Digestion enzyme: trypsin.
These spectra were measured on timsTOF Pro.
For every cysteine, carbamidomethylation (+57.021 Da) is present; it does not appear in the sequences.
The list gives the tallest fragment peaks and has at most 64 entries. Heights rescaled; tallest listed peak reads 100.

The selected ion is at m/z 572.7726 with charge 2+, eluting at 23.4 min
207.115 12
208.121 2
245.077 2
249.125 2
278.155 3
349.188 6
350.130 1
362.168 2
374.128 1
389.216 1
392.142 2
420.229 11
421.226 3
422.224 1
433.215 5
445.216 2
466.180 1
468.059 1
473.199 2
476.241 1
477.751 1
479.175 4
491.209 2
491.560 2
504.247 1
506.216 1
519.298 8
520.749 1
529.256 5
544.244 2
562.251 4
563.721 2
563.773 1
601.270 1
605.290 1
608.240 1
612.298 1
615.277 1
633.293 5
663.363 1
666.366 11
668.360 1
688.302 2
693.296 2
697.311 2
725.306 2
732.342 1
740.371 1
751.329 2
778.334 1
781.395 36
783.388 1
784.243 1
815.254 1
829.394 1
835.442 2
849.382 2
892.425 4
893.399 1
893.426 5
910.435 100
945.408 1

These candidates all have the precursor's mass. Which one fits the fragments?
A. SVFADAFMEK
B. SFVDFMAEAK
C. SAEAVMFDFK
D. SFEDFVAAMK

The answer is SFEDFVAAMK, option D. Matched fragment ions of the b and y series: 1 for A, 2 for B, 1 for C and 9 for D.

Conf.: firm, 99%
Matched peaks: 910.435 (y8), 781.395 (y7), 207.115 (a2), 420.229 (y4), 666.366 (y6), 519.298 (y5), 349.188 (y3), 529.256 (y9++), 893.426 (y8-H2O 13C), 479.175 (b4), 892.425 (y8-H2O), 278.155 (y2), 849.382 (b8-H2O), 245.077 (int. ED), 778.334 (b7-H2O), 608.240 (b5-H2O), 893.399 (y8-NH3), 520.749 (y9-NH3++), 563.773 (precursor-H2O++)